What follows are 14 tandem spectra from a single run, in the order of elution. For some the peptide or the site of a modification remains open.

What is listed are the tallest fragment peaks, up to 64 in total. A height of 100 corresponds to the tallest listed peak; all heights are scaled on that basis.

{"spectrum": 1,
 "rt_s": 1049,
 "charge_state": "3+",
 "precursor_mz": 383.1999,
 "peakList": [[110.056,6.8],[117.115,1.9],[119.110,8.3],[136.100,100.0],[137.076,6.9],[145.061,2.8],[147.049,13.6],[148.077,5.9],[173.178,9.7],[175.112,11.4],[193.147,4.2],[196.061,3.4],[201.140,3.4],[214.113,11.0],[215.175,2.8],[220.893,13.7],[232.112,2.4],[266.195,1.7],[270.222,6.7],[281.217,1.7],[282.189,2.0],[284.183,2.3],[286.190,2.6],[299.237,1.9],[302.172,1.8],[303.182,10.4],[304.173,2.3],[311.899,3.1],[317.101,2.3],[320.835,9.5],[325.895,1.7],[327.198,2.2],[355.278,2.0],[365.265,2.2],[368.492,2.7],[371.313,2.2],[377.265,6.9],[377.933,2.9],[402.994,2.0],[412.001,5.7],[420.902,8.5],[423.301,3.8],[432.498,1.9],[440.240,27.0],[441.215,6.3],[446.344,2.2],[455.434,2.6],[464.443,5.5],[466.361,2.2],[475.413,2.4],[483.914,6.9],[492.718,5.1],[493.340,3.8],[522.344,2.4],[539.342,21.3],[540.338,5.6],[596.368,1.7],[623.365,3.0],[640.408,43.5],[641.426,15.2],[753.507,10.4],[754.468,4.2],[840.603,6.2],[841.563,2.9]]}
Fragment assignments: {"303.182": "y2 +QR", "440.240": "y3 +H"}
Candidate sequences:
* YGSSLTVHQR (60%)
* something unlisted (40%)

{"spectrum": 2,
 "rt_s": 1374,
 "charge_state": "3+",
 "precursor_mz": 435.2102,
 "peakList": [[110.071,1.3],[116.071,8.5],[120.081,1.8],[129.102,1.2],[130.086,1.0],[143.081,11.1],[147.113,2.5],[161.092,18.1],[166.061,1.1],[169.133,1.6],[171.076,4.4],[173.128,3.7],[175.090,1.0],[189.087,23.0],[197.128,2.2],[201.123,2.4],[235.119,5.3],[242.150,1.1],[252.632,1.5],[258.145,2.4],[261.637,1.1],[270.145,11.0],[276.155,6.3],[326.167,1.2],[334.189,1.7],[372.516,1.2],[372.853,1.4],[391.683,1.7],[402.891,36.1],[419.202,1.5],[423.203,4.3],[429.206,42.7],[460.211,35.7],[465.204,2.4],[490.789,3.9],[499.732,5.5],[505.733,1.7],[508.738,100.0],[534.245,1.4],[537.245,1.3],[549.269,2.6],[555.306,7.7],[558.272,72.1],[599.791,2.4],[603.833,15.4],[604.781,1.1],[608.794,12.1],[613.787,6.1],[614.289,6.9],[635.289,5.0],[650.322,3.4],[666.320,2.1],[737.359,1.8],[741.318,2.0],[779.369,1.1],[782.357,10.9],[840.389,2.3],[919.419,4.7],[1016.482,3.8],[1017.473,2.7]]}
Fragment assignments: {"147.113": "y1 +K", "276.155": "y2 +E", "534.245": "y4 +EE", "635.289": "y5 +T", "782.357": "y6 +F", "391.683": "y6 2+", "919.419": "y7 +H", "460.211": "y7 2+", "508.738": "y8 2+ +P", "558.272": "y9 2+ +V", "372.516": "y9 3+", "608.794": "y10 2+ +T", "189.087": "b2 +ST", "261.637": "b5 2+ +VPH", "129.102": "y1-H2O", "130.086": "y1-NH3", "258.145": "y2-H2O", "499.732": "y8-H2O 2+", "549.269": "y9-H2O 2+", "599.791": "y10-H2O 2+", "171.076": "b2-H2O", "270.145": "b3-H2O", "252.632": "b5-H2O 2+", "326.167": "b6-H2O 2+", "505.733": "b9-H2O 2+", "161.092": "a2", "429.206": "precursor-H2O 3+", "169.133": "internal VP-CO", "173.128": "internal TV-CO", "197.128": "internal VP", "201.123": "internal TV", "235.119": "internal PH", "334.189": "internal VPH", "741.318": "internal PHFTEE", "110.071": "imm(H)", "120.081": "imm(F)", "372.853": "y9 3+ isotope"}
Candidate sequences:
* STVPHFTEEEK (99%)

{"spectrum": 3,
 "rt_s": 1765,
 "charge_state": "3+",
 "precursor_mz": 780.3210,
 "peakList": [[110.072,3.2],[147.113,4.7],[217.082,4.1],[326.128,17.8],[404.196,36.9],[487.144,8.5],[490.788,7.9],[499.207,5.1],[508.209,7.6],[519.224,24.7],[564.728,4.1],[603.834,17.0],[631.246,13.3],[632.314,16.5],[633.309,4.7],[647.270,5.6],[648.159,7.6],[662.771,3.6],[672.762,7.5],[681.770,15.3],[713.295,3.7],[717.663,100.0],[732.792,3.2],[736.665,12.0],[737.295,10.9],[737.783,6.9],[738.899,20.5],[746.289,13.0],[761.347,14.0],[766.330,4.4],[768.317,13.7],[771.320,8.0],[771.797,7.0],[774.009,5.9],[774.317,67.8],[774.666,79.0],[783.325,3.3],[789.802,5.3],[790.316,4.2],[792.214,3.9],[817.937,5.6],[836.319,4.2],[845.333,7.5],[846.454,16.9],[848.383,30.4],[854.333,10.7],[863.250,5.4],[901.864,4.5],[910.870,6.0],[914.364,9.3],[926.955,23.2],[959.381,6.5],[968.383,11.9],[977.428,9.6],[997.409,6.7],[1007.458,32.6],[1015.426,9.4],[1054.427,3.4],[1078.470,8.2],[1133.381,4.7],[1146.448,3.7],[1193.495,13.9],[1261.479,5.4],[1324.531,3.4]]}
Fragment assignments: {"147.113": "y1 +K", "404.196": "y3 +PC[+57.0215]", "519.224": "y4 +D", "632.314": "y5 +I", "761.347": "y6 +E", "848.383": "y7 +S", "977.428": "y8 +E", "1078.470": "y9 +T", "1193.495": "y10 +D", "1324.531": "y11 +M", "662.771": "y11 2+", "713.295": "y12 2+ +T", "783.325": "b8", "914.364": "b9 +M", "1015.426": "b10 +T", "508.209": "b10 2+", "1146.448": "b11 +M", "1261.479": "b12 +D", "631.246": "b12 2+", "681.770": "b13 2+ +T", "746.289": "b14 2+ +E", "789.802": "b15 2+ +S", "854.333": "b16 2+ +E", "910.870": "b17 2+ +I", "968.383": "b18 2+ +D", "997.409": "b10-H2O", "499.207": "b10-H2O 2+", "564.728": "b11-H2O 2+", "672.762": "b13-H2O 2+", "737.295": "b14-H2O 2+", "845.333": "b16-H2O 2+", "901.864": "b17-H2O 2+", "959.381": "b18-H2O 2+", "774.317": "precursor-H2O 3+", "217.082": "internal DT", "110.072": "imm(H)"}
Candidate sequences:
* IEHDGSSGMTMDTESEIDPC[+57.0215]K (99%)

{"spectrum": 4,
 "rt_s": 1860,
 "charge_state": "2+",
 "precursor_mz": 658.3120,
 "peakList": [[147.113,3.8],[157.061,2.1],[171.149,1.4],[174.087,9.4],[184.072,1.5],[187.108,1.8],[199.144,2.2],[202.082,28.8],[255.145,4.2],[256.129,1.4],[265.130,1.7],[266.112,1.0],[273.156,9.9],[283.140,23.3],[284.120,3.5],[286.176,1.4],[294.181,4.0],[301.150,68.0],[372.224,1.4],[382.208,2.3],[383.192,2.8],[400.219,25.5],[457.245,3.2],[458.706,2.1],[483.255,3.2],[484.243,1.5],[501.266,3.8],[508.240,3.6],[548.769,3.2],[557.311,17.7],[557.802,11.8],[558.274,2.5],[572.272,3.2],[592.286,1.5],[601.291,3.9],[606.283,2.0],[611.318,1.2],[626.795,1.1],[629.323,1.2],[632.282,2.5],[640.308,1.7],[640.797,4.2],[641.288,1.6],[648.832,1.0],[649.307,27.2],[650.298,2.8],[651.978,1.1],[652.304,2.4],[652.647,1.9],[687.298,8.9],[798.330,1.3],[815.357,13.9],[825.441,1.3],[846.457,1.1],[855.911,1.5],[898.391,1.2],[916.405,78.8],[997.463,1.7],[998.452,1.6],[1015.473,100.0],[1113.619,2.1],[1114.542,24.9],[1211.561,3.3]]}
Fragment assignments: {"147.113": "y1 +K", "294.181": "y2 +F", "457.245": "y3 +Y", "572.272": "y4 +D", "687.298": "y5 +D", "815.357": "y6 +Q", "916.405": "y7 +T", "458.706": "y7 2+", "1015.473": "y8 +V", "508.240": "y8 2+", "1114.542": "y9 +V", "601.291": "y10 2+ +S", "202.082": "b2 +NS", "301.150": "b3 +V", "400.219": "b4 +V", "501.266": "b5 +T", "629.323": "b6 +Q", "798.330": "y6-NH3", "898.391": "y7-H2O", "997.463": "y8-H2O", "998.452": "y8-NH3", "548.769": "y9-H2O 2+", "592.286": "y10-H2O 2+", "184.072": "b2-H2O", "283.140": "b3-H2O", "284.120": "b3-NH3", "382.208": "b4-H2O", "383.192": "b4-NH3", "483.255": "b5-H2O", "484.243": "b5-NH3", "611.318": "b6-H2O", "174.087": "a2", "273.156": "a3", "372.224": "a4", "649.307": "precursor-H2O 2+", "171.149": "internal VV-CO", "187.108": "internal SV", "199.144": "internal VV", "286.176": "internal SVV"}
Candidate sequences:
* NSVVTQDDYFK (99%)

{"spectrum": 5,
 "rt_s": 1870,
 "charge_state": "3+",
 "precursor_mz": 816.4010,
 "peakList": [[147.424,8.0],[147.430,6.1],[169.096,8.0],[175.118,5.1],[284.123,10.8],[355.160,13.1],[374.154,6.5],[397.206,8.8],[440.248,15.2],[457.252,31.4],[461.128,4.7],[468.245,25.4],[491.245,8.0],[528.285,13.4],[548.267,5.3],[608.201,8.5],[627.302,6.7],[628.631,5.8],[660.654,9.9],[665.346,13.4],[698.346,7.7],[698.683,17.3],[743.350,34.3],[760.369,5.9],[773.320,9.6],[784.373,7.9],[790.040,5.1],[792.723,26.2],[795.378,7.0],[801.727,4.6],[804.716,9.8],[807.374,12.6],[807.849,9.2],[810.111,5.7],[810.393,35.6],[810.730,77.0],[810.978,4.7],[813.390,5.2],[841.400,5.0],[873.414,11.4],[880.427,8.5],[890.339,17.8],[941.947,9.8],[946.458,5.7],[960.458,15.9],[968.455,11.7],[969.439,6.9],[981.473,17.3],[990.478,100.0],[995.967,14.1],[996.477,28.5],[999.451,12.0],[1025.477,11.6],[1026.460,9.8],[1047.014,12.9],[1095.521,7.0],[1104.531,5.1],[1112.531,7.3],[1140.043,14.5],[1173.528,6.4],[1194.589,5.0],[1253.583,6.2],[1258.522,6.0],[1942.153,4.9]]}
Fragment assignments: {"175.118": "y1 +R", "457.252": "y4 +PGQ", "528.285": "y5 +A", "665.346": "y6 +H", "397.206": "y7 2+ +Q", "880.427": "y8 +S", "981.473": "y9 +T", "491.245": "y9 2+", "1095.521": "y10 +N", "548.267": "y10 2+", "1194.589": "y11 +V", "873.414": "y16 2+", "941.947": "y17 2+ +H", "990.478": "y18 2+ +P", "1047.014": "y19 2+ +L", "1104.531": "y20 2+ +D", "1140.043": "y21 2+ +A", "760.369": "y21 3+", "792.723": "y22 3+ +P", "169.096": "b2 +AP", "355.160": "b4 +AD", "468.245": "b5 +L", "1253.583": "b12", "627.302": "b12 2+", "784.373": "b15 2+ +VNT", "960.458": "b18 2+ +SQH", "995.967": "b19 2+ +A", "440.248": "a5", "810.393": "precursor-H2O 3+", "810.730": "precursor-NH3 3+", "284.123": "internal PAD", "996.477": "b19 2+ isotope"}
Candidate sequences:
* APADLPHGSYLMVNTSQHAPGQR (99%)

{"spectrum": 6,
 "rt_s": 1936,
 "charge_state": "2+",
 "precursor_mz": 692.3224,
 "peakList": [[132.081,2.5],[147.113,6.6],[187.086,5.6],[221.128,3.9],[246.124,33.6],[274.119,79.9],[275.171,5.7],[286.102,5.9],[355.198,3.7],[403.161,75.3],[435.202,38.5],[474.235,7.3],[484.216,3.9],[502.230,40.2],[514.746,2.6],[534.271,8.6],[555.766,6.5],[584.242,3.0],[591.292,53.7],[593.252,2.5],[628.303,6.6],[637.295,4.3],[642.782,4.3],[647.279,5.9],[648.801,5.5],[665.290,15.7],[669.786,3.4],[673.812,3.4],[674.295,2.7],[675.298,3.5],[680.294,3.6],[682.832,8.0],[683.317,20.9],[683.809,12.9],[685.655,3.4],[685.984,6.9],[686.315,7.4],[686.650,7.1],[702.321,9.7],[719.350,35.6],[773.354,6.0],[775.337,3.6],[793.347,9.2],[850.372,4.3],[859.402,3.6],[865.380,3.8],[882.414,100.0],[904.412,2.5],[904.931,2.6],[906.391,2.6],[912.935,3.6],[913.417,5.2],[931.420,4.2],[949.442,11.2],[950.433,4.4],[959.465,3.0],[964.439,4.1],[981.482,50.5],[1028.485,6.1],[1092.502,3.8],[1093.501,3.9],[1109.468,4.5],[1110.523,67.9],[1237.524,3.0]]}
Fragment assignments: {"147.113": "y1 +K", "275.171": "y2 +Q", "435.202": "y3 +C[+57.0215]", "534.271": "y4 +V", "591.292": "y5 +G", "719.350": "y6 +Q", "882.414": "y7 +Y", "981.482": "y8 +V", "1110.523": "y9 +E", "555.766": "y9 2+", "648.801": "y10 2+ +W", "274.119": "b2 +SW", "403.161": "b3 +E", "502.230": "b4 +V", "665.290": "b5 +Y", "793.347": "b6 +Q", "850.372": "b7 +G", "949.442": "b8 +V", "1109.468": "b9 +C[+57.0215]", "1237.524": "b10 +Q", "702.321": "y6-NH3", "865.380": "y7-NH3", "1093.501": "y9-NH3", "484.216": "b4-H2O", "647.279": "b5-H2O", "775.337": "b6-H2O", "246.124": "a2", "474.235": "a4", "637.295": "a5", "683.317": "precursor-H2O 2+", "683.809": "precursor-NH3 2+"}
Candidate sequences:
* SWEVYQGVC[+57.0215]QK (99%)

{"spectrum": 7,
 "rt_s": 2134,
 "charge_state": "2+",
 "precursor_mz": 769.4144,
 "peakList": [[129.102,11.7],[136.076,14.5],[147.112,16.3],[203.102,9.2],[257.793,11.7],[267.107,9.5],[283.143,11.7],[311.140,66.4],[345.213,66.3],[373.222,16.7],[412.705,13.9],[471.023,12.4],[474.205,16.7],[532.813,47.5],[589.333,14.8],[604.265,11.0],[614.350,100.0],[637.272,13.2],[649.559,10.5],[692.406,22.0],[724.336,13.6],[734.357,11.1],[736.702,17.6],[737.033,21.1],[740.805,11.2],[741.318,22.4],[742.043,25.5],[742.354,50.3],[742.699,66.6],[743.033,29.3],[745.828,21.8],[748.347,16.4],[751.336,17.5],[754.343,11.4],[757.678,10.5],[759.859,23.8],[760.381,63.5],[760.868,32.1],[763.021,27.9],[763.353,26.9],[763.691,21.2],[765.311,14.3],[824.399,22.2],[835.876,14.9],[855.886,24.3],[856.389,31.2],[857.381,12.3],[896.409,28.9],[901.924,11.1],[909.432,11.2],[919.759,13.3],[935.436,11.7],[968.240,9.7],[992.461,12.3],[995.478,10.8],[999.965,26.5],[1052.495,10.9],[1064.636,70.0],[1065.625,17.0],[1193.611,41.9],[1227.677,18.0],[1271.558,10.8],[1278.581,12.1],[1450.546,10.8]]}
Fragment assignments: {"147.112": "y1 +K", "345.213": "y3 +PT", "692.406": "y6 +PHL", "1064.636": "y9 +PFK", "532.813": "y9 2+", "1227.677": "y10 +Y", "614.350": "y10 2+", "311.140": "b2 +FY", "474.205": "b3 +Y", "1193.611": "b9", "129.102": "y1-H2O", "283.143": "a2", "373.222": "internal PFK", "136.076": "imm(Y)"}
Candidate sequences:
* FYYPFKPHLPTK (90%)

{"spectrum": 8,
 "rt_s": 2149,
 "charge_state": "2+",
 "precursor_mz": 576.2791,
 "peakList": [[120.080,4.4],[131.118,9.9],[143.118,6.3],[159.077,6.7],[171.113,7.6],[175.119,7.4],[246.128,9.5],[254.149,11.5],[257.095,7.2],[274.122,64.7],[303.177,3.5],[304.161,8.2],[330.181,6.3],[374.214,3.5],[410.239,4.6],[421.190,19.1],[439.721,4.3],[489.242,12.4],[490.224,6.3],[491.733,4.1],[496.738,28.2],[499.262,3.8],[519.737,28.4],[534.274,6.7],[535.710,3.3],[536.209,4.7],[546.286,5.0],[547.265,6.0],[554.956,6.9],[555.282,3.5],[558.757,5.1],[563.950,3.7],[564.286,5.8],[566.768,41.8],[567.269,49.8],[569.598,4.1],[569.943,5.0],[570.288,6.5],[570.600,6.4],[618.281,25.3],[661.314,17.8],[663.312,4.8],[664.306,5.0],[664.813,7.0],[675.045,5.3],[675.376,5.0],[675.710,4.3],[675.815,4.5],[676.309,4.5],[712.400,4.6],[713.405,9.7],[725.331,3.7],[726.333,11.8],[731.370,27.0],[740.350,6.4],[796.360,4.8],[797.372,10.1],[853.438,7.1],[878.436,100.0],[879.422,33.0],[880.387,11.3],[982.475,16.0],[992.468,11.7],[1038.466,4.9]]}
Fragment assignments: {"175.119": "y1 +R", "303.177": "y2 +Q", "374.214": "y3 +A", "489.242": "y4 +D", "618.281": "y5 +E", "731.370": "y6 +L", "878.436": "y7 +F", "439.721": "y7 2+", "1038.466": "y8 +C[+57.0215]", "519.737": "y8 2+", "274.122": "b2 +LC[+57.0215]", "421.190": "b3 +F", "534.274": "b4 +L", "663.312": "b5 +E", "246.128": "a2", "567.269": "precursor-H2O 2+", "120.080": "imm(F)"}
Candidate sequences:
* LC[+57.0215]FLEDAQR (99%)

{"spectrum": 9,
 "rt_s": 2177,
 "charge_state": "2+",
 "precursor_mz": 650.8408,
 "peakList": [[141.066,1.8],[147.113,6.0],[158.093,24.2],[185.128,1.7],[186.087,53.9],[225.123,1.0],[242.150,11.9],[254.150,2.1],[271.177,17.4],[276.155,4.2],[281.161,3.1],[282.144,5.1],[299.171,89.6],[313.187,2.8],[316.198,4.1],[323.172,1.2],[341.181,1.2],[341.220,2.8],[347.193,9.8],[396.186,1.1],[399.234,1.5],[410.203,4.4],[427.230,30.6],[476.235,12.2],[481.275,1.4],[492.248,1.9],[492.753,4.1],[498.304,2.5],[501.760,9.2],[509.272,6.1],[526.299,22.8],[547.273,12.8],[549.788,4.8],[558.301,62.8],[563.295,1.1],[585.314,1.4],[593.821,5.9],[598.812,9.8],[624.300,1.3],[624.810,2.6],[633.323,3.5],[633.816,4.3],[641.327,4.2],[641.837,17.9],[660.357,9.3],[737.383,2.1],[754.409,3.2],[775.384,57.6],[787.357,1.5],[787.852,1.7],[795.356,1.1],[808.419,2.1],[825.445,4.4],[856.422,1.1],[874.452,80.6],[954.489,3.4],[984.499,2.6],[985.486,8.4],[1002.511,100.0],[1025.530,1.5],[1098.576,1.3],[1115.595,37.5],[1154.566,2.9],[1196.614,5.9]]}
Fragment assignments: {"147.113": "y1 +K", "276.155": "y2 +E", "347.193": "y3 +A", "476.235": "y4 +E", "547.273": "y5 +A", "660.357": "y6 +L", "775.384": "y7 +D", "874.452": "y8 +V", "1002.511": "y9 +Q", "501.760": "y9 2+", "1115.595": "y10 +L", "558.301": "y10 2+", "593.821": "y11 2+ +A", "186.087": "b2 +NA", "299.171": "b3 +L", "427.230": "b4 +Q", "526.299": "b5 +V", "641.327": "b6 +D", "754.409": "b7 +L", "825.445": "b8 +A", "954.489": "b9 +E", "1025.530": "b10 +A", "1154.566": "b11 +E", "984.499": "y9-H2O", "985.486": "y9-NH3", "492.753": "y9-H2O 2+", "1098.576": "y10-NH3", "549.788": "y10-NH3 2+", "281.161": "b3-H2O", "282.144": "b3-NH3", "410.203": "b4-NH3", "509.272": "b5-NH3", "624.300": "b6-NH3", "737.383": "b7-NH3", "808.419": "b8-NH3", "158.093": "a2", "271.177": "a3", "399.234": "a4", "498.304": "a5", "641.837": "precursor-H2O 2+", "185.128": "internal AL", "242.150": "internal LQ", "313.187": "internal ALQ", "341.220": "internal LQV"}
Candidate sequences:
* NALQVDLAEAEK (99%)

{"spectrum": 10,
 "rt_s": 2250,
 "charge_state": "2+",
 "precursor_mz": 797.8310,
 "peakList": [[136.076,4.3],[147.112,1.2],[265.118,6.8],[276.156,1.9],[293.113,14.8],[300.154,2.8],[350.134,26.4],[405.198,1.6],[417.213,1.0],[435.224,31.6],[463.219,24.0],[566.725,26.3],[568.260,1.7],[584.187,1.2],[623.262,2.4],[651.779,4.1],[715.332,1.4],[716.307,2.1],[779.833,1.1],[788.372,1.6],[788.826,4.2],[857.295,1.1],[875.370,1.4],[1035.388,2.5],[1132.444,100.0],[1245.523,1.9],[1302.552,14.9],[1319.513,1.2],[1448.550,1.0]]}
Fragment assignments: {"147.112": "y1 +K", "276.156": "y2 +E", "405.198": "y3 +E", "568.260": "y4 +Y", "715.332": "y5 +F", "875.370": "y6 +C[+57.0215]", "1035.388": "y7 +C[+57.0215]", "1132.444": "y8 +P", "566.725": "y8 2+", "1245.523": "y9 +L", "623.262": "y9 2+", "1302.552": "y10 +G", "651.779": "y10 2+", "716.307": "y11 2+ +E", "293.113": "b2 +YE", "350.134": "b3 +G", "463.219": "b4 +L", "1319.513": "b10", "1448.550": "b11 +E", "265.118": "a2", "435.224": "a4", "788.826": "precursor-H2O 2+", "300.154": "internal EGL", "857.295": "internal PC[+57.0215]C[+57.0215]FYE", "136.076": "imm(Y)"}
Candidate sequences:
* YEGLPC[+57.0215]C[+57.0215]FYEEK (99%)

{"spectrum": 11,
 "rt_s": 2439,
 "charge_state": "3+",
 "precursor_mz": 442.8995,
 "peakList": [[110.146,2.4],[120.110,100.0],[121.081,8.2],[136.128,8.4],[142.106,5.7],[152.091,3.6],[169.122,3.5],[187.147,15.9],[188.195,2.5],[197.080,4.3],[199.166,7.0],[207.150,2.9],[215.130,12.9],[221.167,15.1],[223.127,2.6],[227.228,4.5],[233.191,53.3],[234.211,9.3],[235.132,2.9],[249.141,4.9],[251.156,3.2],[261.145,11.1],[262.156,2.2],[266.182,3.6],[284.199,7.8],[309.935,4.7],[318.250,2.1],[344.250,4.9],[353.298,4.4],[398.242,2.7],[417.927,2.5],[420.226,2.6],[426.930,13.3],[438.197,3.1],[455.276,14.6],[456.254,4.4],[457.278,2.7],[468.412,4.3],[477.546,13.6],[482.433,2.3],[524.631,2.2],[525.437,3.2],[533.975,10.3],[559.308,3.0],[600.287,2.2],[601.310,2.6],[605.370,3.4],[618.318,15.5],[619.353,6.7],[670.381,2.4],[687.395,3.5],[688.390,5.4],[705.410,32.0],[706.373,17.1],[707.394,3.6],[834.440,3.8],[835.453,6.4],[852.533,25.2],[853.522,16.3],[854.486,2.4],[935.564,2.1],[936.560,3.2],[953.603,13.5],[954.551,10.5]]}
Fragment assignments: {"457.278": "b4-H2O"}
Candidate sequences:
* FILTFSYGNHK (60%)
* something unlisted (40%)

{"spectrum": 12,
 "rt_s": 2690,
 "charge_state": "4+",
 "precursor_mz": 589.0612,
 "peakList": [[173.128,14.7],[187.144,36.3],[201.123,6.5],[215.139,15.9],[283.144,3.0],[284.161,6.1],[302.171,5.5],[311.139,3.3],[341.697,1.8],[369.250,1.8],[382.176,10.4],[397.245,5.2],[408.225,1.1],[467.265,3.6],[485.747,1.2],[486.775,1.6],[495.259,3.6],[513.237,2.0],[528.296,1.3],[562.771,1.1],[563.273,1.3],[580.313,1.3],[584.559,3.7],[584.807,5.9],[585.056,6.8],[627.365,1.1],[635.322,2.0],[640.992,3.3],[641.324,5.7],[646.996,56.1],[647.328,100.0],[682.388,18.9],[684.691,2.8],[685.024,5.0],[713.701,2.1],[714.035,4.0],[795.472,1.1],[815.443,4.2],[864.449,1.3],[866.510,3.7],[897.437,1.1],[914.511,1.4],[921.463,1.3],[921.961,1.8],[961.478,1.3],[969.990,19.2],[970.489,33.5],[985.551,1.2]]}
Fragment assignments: {"528.296": "y4", "627.365": "y5 +V", "815.443": "y7 +ST", "408.225": "y7 2+", "914.511": "y8 +V", "985.551": "y9 +A", "921.463": "y16 2+", "969.990": "y17 2+ +P", "646.996": "y17 3+", "684.691": "y18 3+ +I", "713.701": "y19 3+ +S", "215.139": "b2 +TL", "302.171": "b3 +S", "961.478": "y17-NH3 2+", "284.161": "b3-H2O", "397.245": "b4-H2O", "187.144": "a2", "584.559": "precursor-H2O 4+", "584.807": "precursor-NH3 4+", "173.128": "internal LS-CO", "201.123": "internal LS", "585.056": "precursor-NH3 4+ isotope", "647.328": "y17 3+ isotope", "685.024": "y18 3+ isotope", "714.035": "y19 3+ isotope", "921.961": "y16 2+ isotope", "970.489": "y17 2+ isotope"}
Candidate sequences:
* TLSIPDEQLHSFAVSTVHIMK (90%)

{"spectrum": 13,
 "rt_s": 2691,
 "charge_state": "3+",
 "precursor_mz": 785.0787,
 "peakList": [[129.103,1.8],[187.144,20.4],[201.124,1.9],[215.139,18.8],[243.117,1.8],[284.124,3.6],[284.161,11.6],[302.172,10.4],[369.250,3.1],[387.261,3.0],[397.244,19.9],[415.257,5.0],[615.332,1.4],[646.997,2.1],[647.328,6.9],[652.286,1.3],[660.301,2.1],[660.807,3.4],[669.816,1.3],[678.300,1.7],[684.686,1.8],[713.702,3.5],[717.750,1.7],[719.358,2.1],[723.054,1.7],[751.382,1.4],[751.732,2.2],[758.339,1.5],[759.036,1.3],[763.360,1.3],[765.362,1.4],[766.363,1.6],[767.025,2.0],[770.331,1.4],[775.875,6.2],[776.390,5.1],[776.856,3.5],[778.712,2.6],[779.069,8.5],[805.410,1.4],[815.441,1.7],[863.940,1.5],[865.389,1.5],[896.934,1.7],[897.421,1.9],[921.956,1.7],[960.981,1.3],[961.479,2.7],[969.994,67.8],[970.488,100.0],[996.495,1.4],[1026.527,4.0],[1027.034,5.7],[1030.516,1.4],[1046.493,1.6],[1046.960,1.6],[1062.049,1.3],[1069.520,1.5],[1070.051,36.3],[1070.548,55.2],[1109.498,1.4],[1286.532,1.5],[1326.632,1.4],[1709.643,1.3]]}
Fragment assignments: {"815.441": "y7", "969.994": "y17 2+", "1026.527": "y18 2+ +I", "1070.051": "y19 2+ +S", "713.702": "y19 3+", "215.139": "b2 +TL", "302.172": "b3 +S", "415.257": "b4 +I", "863.940": "b16 2+", "129.103": "y1-H2O", "960.981": "y17-H2O 2+", "961.479": "y17-NH3 2+", "284.161": "b3-H2O", "397.244": "b4-H2O", "187.144": "a2", "387.261": "a4", "779.069": "precursor-H2O 3+", "201.124": "internal LS", "970.488": "y17 2+ isotope", "1027.034": "y18 2+ isotope", "1070.548": "y19 2+ isotope"}
Candidate sequences:
* TLSIPDEQLHSFAVSTVHIMK (90%)

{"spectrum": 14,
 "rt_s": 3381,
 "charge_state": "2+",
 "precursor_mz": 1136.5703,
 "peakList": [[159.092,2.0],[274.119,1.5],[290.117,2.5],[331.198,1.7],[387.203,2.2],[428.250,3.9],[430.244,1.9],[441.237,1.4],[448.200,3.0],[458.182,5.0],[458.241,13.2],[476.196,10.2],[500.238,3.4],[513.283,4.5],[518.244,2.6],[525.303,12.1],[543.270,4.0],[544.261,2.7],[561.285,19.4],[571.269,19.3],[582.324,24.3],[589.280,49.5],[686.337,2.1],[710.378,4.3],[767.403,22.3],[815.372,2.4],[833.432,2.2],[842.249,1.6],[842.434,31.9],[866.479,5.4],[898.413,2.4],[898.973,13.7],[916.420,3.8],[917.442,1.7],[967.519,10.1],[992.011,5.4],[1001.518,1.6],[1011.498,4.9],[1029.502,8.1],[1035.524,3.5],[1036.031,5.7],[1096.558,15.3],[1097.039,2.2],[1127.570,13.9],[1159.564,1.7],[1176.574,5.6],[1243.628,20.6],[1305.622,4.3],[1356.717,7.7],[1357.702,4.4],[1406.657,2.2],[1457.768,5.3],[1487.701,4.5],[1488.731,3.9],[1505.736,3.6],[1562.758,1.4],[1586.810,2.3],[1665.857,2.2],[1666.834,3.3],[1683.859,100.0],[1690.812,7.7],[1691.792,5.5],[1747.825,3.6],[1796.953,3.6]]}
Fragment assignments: {"331.198": "y3 +PSK", "428.250": "y4 +P", "525.303": "y5 +P", "582.324": "y6 +G", "710.378": "y7 +Q", "767.403": "y8 +G", "866.479": "y9 +V", "967.519": "y10 +T", "1096.558": "y11 +E", "1243.628": "y12 +F", "1356.717": "y13 +L", "1457.768": "y14 +T", "1586.810": "y15 +E", "1683.859": "y16 +P", "842.434": "y16 2+", "1796.953": "y17 +L", "898.973": "y17 2+", "992.011": "y18 2+ +W", "1035.524": "y19 2+ +S", "290.117": "b3 +MAS", "476.196": "b4 +W", "589.280": "b5 +L", "686.337": "b6 +P", "815.372": "b7 +E", "916.420": "b8 +T", "1029.502": "b9 +L", "1176.574": "b10 +F", "1305.622": "b11 +E", "1406.657": "b12 +T", "1505.736": "b13 +V", "1562.758": "b14 +G", "1690.812": "b15 +Q", "1747.825": "b16 +G", "1665.857": "y16-H2O", "1666.834": "y16-NH3", "833.432": "y16-H2O 2+", "458.182": "b4-H2O", "571.269": "b5-H2O", "898.413": "b8-H2O", "1011.498": "b9-H2O", "448.200": "a4", "561.285": "a5", "1001.518": "a9", "1127.570": "precursor-H2O 2+", "274.119": "internal SW", "387.203": "internal SWL", "441.237": "internal LPET", "458.241": "internal ASWL", "159.092": "imm(W)", "1036.031": "y19 2+ isotope"}
Candidate sequences:
* MASWLPETLFETVGQGPPPSK (99%)

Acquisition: The sample: run type: standard. Spectra were acquired by HCD fragmentation. Origin: chemical peptide synthesis.